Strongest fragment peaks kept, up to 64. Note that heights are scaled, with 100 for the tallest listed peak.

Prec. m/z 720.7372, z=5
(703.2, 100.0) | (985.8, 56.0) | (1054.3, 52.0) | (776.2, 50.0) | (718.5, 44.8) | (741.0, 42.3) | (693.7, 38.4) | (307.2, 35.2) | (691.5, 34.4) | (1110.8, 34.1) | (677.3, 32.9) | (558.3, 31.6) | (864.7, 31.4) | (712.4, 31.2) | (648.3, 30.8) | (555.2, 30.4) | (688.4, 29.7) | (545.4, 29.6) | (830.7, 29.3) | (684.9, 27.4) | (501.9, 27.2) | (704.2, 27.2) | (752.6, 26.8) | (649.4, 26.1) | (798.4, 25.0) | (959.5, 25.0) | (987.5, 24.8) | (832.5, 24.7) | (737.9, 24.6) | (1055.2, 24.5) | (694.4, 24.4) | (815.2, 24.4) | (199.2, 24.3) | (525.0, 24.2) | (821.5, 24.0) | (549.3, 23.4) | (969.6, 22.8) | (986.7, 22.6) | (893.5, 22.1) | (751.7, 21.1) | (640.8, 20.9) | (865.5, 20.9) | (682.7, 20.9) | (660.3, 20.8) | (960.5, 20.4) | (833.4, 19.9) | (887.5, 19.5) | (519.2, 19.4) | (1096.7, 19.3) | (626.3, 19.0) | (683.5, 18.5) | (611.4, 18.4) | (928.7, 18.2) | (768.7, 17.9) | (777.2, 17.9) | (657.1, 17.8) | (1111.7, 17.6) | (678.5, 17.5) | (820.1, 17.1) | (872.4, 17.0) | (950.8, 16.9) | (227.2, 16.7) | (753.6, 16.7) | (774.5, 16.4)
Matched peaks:
y2: 307.2
y4: 549.3
y5: 677.3
b17³⁺: 703.2
b12²⁺: 751.7
y6: 776.2
y6 M+1: 777.2
y15²⁺: 872.4
b15²⁺: 928.7
y17²⁺: 969.6
b16²⁺: 985.8
b17²⁺: 1054.3
b18²⁺: 1110.8
Call: RESEKENYLSEHC[Carbamidomethyl]PPLHIPGSM[Oxidation]SEVQELC[Carbamidomethyl]K
Estimated confidence: probable
Could also be: nothing close
PTMs: carbamidomethylation on C13, oxidation on M22 and carbamidomethylation on C29
Elemental formula: C151H239N43O53S3
Intensity explained: 28%
Bonds covered: 10 of 29
Protein match: Troponin I, fast skeletal muscle (Tnni2, P13412)
Observed mass: 3598.650 Da
Order not shown by the fragments: R1-H12, P19-E24, E27-L28, C29-K30

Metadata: The sample was obtained from Mus musculus. Protein cleavage by trypsin. Fragment tolerance: 0.5 m/z.